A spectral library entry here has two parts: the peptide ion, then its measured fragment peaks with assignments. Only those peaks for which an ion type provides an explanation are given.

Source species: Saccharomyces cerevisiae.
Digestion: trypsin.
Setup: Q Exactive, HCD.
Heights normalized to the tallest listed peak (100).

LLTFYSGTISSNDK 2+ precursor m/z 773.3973
120.081 <26.6> <imm F>
129.102 <15.6> <y(1)-H2O>
136.076 <37.1> <imm Y>
147.113 <14.0> <y(1)>
199.181 <76.0> <a(2)>
227.176 <51.4> <b(2)>
310.213 <22.3> <b(3)-H2O>
328.225 <31.0> <b(3)>
412.187 <14.9> <int(TFY)>
457.281 <14.6> <b(4)-H2O>
463.215 <13.4> <y(4)>
532.239 <10.2> <y(5)-H2O>
550.247 <35.9> <y(5)>
663.332 <14.6> <y(6)>
764.385 <23.7> <y(7)>
821.403 <38.0> <y(8)>
908.433 <100.0> <y(9)>
1071.495 <87.8> <y(10)>
1218.570 <37.8> <y(11)>
1319.614 <59.3> <y(12)>
Reliability: confident